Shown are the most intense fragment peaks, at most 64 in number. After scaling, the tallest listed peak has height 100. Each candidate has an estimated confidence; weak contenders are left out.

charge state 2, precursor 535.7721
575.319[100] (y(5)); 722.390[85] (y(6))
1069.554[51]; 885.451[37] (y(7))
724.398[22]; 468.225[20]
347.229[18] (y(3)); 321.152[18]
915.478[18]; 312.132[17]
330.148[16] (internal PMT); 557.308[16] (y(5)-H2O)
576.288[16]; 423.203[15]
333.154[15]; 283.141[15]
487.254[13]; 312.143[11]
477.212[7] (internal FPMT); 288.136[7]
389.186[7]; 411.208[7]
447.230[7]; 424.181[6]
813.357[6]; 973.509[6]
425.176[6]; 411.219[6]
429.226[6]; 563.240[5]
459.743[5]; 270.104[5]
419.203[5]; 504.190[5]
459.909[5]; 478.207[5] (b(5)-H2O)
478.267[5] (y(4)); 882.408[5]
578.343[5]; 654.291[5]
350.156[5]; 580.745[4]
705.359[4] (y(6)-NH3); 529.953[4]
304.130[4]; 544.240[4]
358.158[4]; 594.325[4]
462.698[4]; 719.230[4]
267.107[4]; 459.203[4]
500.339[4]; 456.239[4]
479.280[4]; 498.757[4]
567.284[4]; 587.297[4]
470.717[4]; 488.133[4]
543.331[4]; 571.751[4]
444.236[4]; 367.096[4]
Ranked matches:
  GGAYFPMTVK (prob. 99%)
PTMs: none | Precursor error: +2.8 ppm | Matched intensity: 41% | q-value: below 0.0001

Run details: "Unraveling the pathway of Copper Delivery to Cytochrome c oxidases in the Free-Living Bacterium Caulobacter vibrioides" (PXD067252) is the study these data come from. The specimen is from Caulobacter vibrioides NA1000. Sample details: strain: NA1000; material: whole cells. The peptides result from digestion with trypsin. Spectrometer: timsTOF Pro.